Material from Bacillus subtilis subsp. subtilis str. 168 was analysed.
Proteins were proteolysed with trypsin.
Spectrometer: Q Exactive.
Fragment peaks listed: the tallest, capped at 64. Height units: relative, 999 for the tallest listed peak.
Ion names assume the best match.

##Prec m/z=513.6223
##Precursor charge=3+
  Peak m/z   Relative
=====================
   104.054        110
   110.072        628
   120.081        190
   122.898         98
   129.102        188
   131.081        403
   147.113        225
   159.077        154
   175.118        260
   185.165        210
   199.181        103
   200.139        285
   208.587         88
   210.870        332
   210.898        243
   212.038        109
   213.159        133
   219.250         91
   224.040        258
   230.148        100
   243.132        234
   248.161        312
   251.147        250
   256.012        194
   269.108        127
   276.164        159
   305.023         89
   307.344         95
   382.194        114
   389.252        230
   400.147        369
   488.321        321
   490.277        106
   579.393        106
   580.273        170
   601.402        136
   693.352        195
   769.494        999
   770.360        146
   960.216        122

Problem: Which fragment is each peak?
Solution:
  175.12 y1 +R
  276.16 y2 +T
  389.25 y3 +L
  488.32 y4 +V
  601.40 y5 +L
  769.49 y7 +PA
  159.08 b2 +AS
  770.36 b7
  131.08 a2
  230.15 a3
  185.17 int(LV-CO)
  213.16 int(LV)
  269.11 int(MH)
  400.15 int(MMH)
  104.05 imm M
  110.07 imm H

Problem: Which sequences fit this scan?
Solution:
  ASVMMHLPALVLTR [high, 99%]